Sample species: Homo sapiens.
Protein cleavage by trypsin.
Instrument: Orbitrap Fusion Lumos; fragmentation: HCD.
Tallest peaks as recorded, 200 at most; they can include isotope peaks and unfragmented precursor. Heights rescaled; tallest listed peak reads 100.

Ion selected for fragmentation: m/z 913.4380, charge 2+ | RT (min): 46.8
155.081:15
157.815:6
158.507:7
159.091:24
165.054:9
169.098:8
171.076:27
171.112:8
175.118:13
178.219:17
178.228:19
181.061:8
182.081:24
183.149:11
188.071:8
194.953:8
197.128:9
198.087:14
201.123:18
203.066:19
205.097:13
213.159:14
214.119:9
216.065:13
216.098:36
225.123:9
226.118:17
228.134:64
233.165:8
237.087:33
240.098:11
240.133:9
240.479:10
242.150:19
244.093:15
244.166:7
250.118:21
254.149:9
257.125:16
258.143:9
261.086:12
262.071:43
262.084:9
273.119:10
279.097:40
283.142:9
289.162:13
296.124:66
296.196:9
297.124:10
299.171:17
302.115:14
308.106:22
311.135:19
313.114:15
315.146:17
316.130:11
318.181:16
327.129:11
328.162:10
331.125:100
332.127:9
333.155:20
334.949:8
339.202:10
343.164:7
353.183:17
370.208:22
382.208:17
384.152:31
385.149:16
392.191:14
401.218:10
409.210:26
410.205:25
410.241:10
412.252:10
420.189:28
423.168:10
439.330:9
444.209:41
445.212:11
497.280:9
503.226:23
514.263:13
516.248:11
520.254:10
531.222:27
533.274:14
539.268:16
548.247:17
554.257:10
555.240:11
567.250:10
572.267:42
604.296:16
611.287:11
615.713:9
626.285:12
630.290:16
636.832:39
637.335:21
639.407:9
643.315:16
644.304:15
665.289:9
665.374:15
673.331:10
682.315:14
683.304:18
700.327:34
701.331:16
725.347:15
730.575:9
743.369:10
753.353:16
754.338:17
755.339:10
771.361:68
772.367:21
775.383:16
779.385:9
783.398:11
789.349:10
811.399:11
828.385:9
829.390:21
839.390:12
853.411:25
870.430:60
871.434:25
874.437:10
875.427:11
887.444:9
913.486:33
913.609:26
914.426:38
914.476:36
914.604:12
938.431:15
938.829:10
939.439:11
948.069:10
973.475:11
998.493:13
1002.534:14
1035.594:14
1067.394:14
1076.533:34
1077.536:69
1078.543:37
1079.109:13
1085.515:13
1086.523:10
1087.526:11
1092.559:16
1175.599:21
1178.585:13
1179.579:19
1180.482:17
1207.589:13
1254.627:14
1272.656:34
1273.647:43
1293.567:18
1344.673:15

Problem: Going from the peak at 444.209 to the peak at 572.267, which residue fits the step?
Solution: With a residue mass of 128.059, glutamine (Q) matches the gap of 128.058.

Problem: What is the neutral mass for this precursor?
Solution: The neutral mass is 1824.861 Da, from (m/z − 1.00728) × 2.

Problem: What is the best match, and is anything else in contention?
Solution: SDQLQQAVQSQGFINY [0.99]

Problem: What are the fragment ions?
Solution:
182.08  y1
296.12  y2
409.21  y3
828.39  y7
203.07  b2
331.13  b3
444.21  b4
572.27  b5
700.33  b6
771.36  b7
870.43  b8
998.49  b9
1085.52  b10
279.10  y2-NH3
938.43  y8-H2O
313.11  b3-H2O
554.26  b5-H2O
555.24  b5-NH3
682.32  b6-H2O
683.30  b6-NH3
753.35  b7-H2O
754.34  b7-NH3
853.41  b8-NH3
743.37  a7
273.12  int(SQG)
299.17  int(QAV)
318.18  int(GFI)
328.16  int(QQA)
333.16  int(QGF)
370.21  int(QLQ)
420.19  int(SQGF)
332.13  b3 M+1
445.21  b4 M+1
701.33  b6 M+1
755.34  b7-NH3 M+1
772.37  b7 M+1
871.43  b8 M+1
939.44  y8-H2O M+1
1086.52  b10 M+1
1087.53  b10 M+2

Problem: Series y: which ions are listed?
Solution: y1, y2, y3 and y7.

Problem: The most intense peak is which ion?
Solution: Peak m/z 331.125 -> b3: the first 3 residues (SDQ), charge 1+.

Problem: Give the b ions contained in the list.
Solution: b2, b3, b4, b5, b6, b7, b8, b9 and b10.